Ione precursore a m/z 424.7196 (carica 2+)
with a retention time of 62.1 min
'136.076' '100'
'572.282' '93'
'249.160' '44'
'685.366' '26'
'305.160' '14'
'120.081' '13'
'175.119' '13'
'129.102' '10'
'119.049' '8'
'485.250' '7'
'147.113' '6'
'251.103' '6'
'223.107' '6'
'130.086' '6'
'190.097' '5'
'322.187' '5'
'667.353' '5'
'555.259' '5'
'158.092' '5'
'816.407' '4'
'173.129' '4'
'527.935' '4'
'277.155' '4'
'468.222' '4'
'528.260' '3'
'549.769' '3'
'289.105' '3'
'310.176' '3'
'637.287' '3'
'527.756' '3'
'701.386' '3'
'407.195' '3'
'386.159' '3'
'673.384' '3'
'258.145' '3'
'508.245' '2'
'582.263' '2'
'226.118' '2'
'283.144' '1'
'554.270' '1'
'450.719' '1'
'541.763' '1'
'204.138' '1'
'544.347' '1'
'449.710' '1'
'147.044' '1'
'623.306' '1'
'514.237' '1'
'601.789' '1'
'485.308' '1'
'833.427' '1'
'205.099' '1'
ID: YLSYFR - confident, 99%
Molecular formula: C42H57N9O10
Calculated mass: 847.4228 Da
Error: +2.1 ppm
Explained intensity: 78%
Backbone bonds with an ion: 5 of 5
Precursor neutral mass: 847.425 Da
Matched peaks: 120.081 (imm. F); 136.076 (imm. Y); 158.092 (y1-NH3); 175.119 (y1); 223.107 (int SY-CO); 249.160 (a2); 251.103 (int SY); 277.155 (b2); 305.160 (y2-NH3); 322.187 (y2); 468.222 (y3-NH3); 485.250 (y3); 554.270 (y4-H2O); 555.259 (y4-NH3); 572.282 (y4); 667.353 (y5-H2O); 685.366 (y5)

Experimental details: Sample from Homo sapiens. The technique used to fragment the peptides was HCD.